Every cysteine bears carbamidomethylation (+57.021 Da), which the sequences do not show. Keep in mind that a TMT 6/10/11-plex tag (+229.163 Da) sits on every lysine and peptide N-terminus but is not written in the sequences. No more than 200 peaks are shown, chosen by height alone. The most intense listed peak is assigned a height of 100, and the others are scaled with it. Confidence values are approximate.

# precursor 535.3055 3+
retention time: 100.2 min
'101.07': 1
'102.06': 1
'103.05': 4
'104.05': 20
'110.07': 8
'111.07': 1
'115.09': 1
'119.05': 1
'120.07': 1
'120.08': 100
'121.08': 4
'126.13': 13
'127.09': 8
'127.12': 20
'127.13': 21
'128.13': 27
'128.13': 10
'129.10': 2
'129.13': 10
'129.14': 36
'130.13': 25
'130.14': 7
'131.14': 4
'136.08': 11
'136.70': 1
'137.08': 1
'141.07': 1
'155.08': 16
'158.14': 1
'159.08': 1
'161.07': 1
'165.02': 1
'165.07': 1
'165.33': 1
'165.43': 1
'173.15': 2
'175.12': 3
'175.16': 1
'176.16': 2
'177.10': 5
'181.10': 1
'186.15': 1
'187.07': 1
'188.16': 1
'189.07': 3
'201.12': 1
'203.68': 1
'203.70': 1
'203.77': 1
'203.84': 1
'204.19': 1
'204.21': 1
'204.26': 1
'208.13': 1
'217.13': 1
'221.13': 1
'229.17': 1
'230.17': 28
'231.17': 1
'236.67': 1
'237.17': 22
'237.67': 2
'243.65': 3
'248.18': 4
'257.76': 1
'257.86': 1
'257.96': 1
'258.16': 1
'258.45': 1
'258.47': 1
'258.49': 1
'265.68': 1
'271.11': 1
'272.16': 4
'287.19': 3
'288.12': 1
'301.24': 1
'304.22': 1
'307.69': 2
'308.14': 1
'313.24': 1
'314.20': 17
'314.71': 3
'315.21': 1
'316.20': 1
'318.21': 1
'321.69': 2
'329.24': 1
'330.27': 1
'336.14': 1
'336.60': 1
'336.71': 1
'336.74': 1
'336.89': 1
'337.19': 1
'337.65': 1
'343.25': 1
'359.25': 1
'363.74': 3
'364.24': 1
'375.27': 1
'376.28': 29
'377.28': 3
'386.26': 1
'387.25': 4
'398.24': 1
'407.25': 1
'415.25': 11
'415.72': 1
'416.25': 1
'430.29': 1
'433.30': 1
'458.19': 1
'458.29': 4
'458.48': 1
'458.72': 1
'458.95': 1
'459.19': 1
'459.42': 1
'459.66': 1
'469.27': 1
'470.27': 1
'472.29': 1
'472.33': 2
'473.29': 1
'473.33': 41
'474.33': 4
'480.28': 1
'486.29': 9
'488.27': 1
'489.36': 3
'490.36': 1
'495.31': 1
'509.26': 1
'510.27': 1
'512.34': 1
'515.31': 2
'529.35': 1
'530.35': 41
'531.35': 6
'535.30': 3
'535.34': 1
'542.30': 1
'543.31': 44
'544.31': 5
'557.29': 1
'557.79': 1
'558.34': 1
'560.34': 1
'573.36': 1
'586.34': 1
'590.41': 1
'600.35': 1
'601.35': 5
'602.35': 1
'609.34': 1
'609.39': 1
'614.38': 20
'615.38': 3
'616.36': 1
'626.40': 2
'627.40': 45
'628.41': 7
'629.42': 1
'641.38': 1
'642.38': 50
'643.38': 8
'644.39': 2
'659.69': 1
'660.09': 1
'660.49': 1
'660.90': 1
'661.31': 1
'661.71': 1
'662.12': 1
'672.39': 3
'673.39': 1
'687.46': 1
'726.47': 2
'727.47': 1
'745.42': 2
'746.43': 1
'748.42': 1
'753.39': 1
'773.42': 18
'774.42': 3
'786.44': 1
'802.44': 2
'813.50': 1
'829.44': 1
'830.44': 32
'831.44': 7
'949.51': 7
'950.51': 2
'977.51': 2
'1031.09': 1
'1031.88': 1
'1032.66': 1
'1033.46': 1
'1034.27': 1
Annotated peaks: 120.08 F immonium, 642.38 b5, 627.40 y4, 543.31 b4, 530.35 y3, 473.33 y2, 129.14 reporter, 830.44 b7, 376.28 y1, 230.17 tag ion, 128.13 reporter, 130.13 reporter, 237.17 y2^2, 127.13 reporter, 614.38 a5, 104.05 M immonium, 127.12 reporter, 773.42 b6, 314.20 y4^2, 155.08 internal-PG, 126.13 reporter, 415.25 b2, 129.13 reporter, 128.13 reporter, 486.29 b3, 127.09 internal-PG-CO, 643.38 b5 M+1, 628.41 y4 M+1, 130.14 reporter, 949.51 a8, 831.44 b7 M+1, 531.35 y3 M+1, 544.31 b4 M+1, 131.14 reporter, 458.29 a3, 474.33 y2 M+1, 387.25 a2, 121.08 F immonium M+1, 287.19 b1, 774.42 b6 M+1, 189.07 internal-MG, 535.30 prec^3, 314.71 y4^2 M+1, 615.38 a5 M+1, 377.28 y1 M+1, 745.42 a6, 237.67 y2^2 M+1, 977.51 b8, 950.51 a8 M+1, 802.44 a7, 515.31 a4, 265.68 y3^2, 512.34 y3-H2O, 231.17 tag ion M+1, 101.07 Q immonium, 161.07 internal-MG-CO, 609.39 y4-H2O, 416.25 b2 M+1, 359.25 y1-NH3, 336.14 internal-MGF, 746.43 a6 M+1
Top candidate: GQAGVMGFPGPK
Posterior probability: 0.99
Theoretical neutral mass: 1602.8958 Da
Precursor mass error: -0.7 ppm
Share of listed intensity explained: 83%
Bonds covered: 11 of 11
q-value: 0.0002
Taxon: Mus musculus
Order taken from the database: none

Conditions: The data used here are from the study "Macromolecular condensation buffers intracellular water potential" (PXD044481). The sample under study is from Mus musculus. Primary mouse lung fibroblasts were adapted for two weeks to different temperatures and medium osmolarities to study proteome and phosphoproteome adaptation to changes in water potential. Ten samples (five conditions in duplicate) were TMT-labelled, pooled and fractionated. Sample conditions: material: primary lung fibroblasts; tmt channels: control, hypoosmotic, hyperosmotic, low temperature, high temperature (duplicates) mixed in one run. For digestion, trypsin was used. Spectra were recorded on Q Exactive using HCD fragmentation.